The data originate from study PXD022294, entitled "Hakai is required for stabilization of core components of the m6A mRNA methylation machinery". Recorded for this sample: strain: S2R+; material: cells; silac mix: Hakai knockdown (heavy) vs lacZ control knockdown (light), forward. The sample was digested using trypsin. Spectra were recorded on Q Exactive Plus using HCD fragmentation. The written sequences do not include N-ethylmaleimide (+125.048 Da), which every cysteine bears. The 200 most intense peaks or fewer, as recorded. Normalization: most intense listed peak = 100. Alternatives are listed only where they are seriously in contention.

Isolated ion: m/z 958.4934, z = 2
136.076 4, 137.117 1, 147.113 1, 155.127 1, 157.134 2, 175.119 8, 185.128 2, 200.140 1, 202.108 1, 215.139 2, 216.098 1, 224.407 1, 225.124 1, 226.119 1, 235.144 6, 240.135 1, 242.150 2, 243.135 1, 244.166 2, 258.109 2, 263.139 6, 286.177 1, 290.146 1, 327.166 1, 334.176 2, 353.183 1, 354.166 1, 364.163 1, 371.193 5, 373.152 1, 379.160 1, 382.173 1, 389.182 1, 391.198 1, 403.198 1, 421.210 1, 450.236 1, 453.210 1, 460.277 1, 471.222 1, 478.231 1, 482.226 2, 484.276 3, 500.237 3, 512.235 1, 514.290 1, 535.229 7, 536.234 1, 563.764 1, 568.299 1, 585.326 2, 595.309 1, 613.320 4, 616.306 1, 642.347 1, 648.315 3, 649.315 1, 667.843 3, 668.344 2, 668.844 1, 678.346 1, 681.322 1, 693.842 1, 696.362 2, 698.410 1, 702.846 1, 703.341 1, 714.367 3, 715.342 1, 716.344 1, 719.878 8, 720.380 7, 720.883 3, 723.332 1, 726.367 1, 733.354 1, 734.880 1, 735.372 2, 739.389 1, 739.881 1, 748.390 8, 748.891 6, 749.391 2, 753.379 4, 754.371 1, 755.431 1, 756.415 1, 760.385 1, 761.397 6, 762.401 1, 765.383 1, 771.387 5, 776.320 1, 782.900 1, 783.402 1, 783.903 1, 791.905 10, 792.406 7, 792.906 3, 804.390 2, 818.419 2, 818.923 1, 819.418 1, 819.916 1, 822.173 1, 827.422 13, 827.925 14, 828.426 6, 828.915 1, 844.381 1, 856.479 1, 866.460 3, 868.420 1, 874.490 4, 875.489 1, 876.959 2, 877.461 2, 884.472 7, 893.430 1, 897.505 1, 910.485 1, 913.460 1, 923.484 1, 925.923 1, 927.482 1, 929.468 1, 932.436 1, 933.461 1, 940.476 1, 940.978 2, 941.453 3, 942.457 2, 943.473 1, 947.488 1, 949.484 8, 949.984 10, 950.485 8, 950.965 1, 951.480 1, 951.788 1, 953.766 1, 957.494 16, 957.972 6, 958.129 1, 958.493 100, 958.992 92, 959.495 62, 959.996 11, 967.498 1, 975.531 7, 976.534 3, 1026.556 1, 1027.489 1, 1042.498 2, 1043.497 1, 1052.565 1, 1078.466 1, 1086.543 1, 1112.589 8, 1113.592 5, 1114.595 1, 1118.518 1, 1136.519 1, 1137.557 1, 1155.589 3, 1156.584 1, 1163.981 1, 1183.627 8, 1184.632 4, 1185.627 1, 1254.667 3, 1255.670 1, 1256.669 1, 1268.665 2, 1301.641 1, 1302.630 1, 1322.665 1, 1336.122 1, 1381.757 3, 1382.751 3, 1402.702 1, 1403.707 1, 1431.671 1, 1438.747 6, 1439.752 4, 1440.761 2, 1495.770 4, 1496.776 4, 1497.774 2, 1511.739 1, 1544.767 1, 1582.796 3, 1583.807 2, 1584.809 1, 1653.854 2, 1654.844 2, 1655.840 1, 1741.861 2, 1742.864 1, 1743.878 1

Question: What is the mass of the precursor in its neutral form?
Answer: 1914.972 Da [(m/z − 1.00728) × 2].

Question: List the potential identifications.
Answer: YVASGPSAAHTILINMDR
Reliability: 0.99
Other candidates: none

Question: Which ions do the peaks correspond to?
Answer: 958.493 = precursor(2+) | 958.992 = precursor(2+) iso1 | 959.495 = precursor(2+) iso2 | 827.925 = y16(2+) iso1 | 827.422 = y16(2+) | 959.996 = precursor(2+) iso3 | 949.984 = precursor-H2O(2+) iso1 | 791.905 = y15(2+) | 719.878 = y13(2+) | 949.484 = precursor-H2O(2+) | 950.485 = precursor-H2O(2+) iso2 | 1183.627 = y10 | 175.119 = y1 | 1112.589 = y9 | 792.406 = y15(2+) iso1 | 535.229 = y4 | 720.380 = y13(2+) iso1 | 975.531 = y8 | 761.397 = y6 | 828.426 = y16(2+) iso2 | 1438.747 = y13 | 263.139 = b2 | 235.144 = a2 | 1113.592 = y9 iso1 | 1439.752 = y13 iso1 | 874.490 = y7 | 1184.632 = y10 iso1 | 136.076 = immonium Y | 1381.757 = b14 | 1254.667 = y11 | 792.906 = y15(2+) iso2 | 1155.589 = b12 | 1382.751 = b14 iso1 | 648.315 = y5 | 976.534 = y8 iso1 | 941.453 = b10 | 1582.796 = y15 | 720.883 = y13(2+) iso2 | 1653.854 = y16 | 1042.498 = b11 | 334.176 = b3 | 1741.861 = b17 | 1654.844 = y16 iso1 | 876.959 = y17(2+) | 1268.665 = b13 | 1440.761 = y13 iso2 | 1583.807 = y15 iso1 | 818.419 = y16-H2O(2+) | 804.390 = b9 | 215.139 = internal TI | 942.457 = b10 iso1 | 877.461 = y17(2+) iso1 | 1156.584 = b12 iso1 | 715.342 = b8-H2O | 450.236 = a5 | 1185.627 = y10 iso2 | 782.900 = y15-H2O(2+) | 783.402 = y15-H2O(2+) iso1 | 649.315 = y5 iso1 | 1655.840 = y16 iso2 | 762.401 = y6 iso1 | 875.489 = y7 iso1 | 733.354 = b8 | 1742.864 = b17 iso1 | 478.231 = b5 | 819.418 = y16-H2O(2+) iso2 | 783.903 = y15-H2O(2+) iso2 | 1743.878 = b17 iso2 | 1043.497 = b11 iso1 | 1114.595 = y9 iso2 | 421.210 = b4 | 1255.670 = y11 iso1 | 739.389 = b15-H2O(2+) | 856.479 = y7-H2O | 819.916 = y16-H2O(2+) iso3 | 403.198 = b4-H2O | 216.098 = internal ASG | 739.881 = b15-NH3(2+) | 1256.669 = y11 iso2 | 716.344 = b8-H2O iso1 | 1584.809 = y15 iso2 | 913.460 = a10 | 536.234 = y4 iso1 | 327.166 = internal PSAA | 818.923 = y16-H2O(2+) iso1 | 290.146 = y2

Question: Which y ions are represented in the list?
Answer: y1, y2, y4, y5, y6, y7, y8, y9, y10, y11, y13, y15, y16 and y17.

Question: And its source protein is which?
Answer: CG9135 protein (Dmel\CG9135, Q9VMI5), residues 118 to 135.

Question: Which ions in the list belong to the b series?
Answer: b2, b3, b4, b5, b8, b9, b10, b11, b12, b13, b14 and b17.

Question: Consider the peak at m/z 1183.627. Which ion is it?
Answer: That's y10 at m/z 1183.627, in other words the last 10 residues (AHTILINMDR), charge 1+.